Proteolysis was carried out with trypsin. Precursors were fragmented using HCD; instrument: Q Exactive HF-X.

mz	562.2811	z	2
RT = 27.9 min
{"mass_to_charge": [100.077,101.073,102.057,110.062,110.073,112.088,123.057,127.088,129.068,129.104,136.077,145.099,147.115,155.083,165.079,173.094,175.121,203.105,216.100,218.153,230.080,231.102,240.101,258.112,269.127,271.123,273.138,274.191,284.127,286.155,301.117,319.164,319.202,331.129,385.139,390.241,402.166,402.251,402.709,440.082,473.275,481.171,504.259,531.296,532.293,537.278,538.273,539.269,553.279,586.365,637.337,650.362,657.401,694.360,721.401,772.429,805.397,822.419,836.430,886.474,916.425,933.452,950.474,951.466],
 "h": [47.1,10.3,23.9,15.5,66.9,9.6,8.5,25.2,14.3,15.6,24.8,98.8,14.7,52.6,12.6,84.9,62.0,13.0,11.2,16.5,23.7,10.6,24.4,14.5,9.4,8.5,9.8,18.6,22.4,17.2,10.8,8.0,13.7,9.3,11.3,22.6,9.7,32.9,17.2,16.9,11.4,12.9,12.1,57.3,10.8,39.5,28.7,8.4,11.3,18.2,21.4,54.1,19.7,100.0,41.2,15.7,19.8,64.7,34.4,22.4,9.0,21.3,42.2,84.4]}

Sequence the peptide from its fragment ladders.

For precursor m/z 562.2811 and charge 2+: neutral mass 1122.548 Da.

y ladder, starting at 19.018 for water plus a proton, read from the C-terminus:
y1 175.121: +156.103 = R
y2 274.191: +99.070 = V
y3 402.251: +128.060 = Q
y4 531.296: +129.045 = E
y5 694.360: +163.064 = Y
y6 822.419: +128.059 = Q
y7 951.466: +129.047 = E
Last y ion to MH+: 172.09 = a gap that may be A + T (this step gives no order)

These steps get as far as [gap 172.09]EQYEQVR, leaving the gaps open.

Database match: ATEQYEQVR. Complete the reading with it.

172.09 = AT (calculated 172.085)
Calculated mass 1122.531 Da; observed 1122.548 Da.

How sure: 99%
Fragment assignments: 175.12 y(1) | 274.19 y(2) | 402.25 y(3) | 531.30 y(4) | 694.36 y(5) | 822.42 y(6) | 951.47 y(7) | 173.09 b(2) | 805.40 y(6)-NH3 | 402.71 y(6)-H2O²⁺ | 933.45 y(7)-H2O | 155.08 b(2)-H2O | 284.13 b(3)-H2O | 145.10 a(2) | 553.28 precursor-H2O²⁺ | 203.11 int. TE-CO | 231.10 int. TE | 240.10 int. EQ-H2O | 258.11 int. EQ | 101.07 Imm-Q | 102.06 Imm-E | 112.09 Imm-R-NH3 | 136.08 Imm-Y
Probably mixed in: ATNDALM(ox)ATAK, charge 2, m/z 561.79; its peaks: 147.12 y(1) | 218.15 y(2) | 319.20 y(3) | 390.24 y(4) | 402.17 b(4) | 537.28 y(5) | 650.36 y(6) | 721.40 y(7) | 836.43 y(8) | 950.47 y(9)